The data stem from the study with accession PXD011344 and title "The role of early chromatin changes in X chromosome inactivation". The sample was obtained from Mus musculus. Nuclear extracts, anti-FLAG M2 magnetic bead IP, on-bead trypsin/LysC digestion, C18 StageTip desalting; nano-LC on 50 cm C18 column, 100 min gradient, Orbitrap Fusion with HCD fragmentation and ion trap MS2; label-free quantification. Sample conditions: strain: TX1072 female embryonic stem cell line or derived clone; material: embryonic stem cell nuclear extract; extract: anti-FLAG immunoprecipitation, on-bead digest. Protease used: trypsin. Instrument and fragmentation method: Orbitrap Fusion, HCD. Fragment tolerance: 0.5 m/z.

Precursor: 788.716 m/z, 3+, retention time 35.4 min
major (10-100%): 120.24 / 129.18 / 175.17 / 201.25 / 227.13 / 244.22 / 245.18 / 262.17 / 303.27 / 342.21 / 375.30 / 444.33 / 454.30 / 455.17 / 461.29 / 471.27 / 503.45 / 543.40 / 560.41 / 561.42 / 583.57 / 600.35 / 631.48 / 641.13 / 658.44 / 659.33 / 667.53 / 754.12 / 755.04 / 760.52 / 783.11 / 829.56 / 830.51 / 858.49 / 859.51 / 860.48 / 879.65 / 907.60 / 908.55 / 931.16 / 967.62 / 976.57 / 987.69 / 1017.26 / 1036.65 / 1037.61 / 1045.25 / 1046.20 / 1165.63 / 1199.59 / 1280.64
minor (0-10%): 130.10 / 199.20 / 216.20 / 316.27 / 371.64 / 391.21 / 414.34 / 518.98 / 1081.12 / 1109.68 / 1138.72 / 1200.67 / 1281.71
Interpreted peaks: y(1) (175.17) | y(2) (262.17) | y(3) (375.30) | y(4) (503.45) | y(5) (631.48) | y(5)^2 (316.27) | y(6) (760.52) | y(7) (907.60) | y(7)^2 (454.30) | y(8) (1036.65) | y(8)^2 (518.98) | y(9) (1165.63) | y(9)^2 (583.57) | y(10) (1280.64) | y(12)^2 (754.12) | b(2) (244.22) | b(4) (444.33) | b(5) (543.40) | b(6) (658.44) | b(8) (858.49) | b(11) (1199.59) | b(11)^2 (600.35) | y(2)-NH3 (245.18) | a(1) (129.18) | a(2) (216.20) | a(3) (303.27) | a(8) (830.51) | y(10)^2 or y(16)^3 (641.13) | parent-H2O^3 (783.11) | Imm-F (120.24) | b(6) isotope (659.33) | b(8) isotope (859.51) | y(7) isotope (908.55) | y(8) isotope (1037.61) | b(11) isotope (1200.67) | y(10) isotope (1281.71)
Ranked matches: {"RSSLVDEAPEDEEFEQKISR": "confident"}
Theoretical neutral mass: 2363.1241 Da
Cleavages seen: 15 of 19
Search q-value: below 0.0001
Protein: Pericentriolar material 1 protein (Pcm1, Q9R0L6)
Protein positions: 643-662
Organism: Mus musculus
Precursor neutral mass: 2363.126 Da